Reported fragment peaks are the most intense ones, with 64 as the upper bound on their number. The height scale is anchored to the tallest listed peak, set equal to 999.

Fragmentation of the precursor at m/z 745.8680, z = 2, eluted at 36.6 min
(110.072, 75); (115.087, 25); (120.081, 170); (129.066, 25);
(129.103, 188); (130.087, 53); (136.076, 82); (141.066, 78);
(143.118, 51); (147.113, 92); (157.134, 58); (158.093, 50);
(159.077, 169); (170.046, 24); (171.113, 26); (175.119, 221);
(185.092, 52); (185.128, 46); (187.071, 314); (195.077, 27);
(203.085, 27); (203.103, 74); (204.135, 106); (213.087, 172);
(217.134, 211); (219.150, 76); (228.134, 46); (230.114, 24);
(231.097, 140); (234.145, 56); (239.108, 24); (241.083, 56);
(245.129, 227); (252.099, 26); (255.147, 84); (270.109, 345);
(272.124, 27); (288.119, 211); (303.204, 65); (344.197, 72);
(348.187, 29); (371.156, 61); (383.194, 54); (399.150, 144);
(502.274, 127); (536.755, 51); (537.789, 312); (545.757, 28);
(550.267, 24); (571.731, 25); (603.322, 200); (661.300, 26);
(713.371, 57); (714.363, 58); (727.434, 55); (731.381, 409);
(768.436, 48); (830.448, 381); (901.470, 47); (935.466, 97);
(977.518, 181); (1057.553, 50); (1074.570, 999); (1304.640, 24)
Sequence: QEGLQGTVQAMNSK
Conf.: 90%
Other possibilities: n/a
Precursor error: +1.3 ppm | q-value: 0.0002 | Stretches of unproven order: Q1-Q5, G6-Q9, A10-M11
Ions assigned: 129.10 (y1-H2O) | 130.09 (y1-NH3) | 147.11 (y1) | 230.11 (a2) | 234.15 (y2) | 241.08 (b2-NH3) | 348.19 (y3) | 550.27 (y5) | 661.30 (y6-NH3) | 935.47 (y9)

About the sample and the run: The sample was sourced from Phaeocystis antarctica. The proteins were cleaved with trypsin. Spectra from Q Exactive.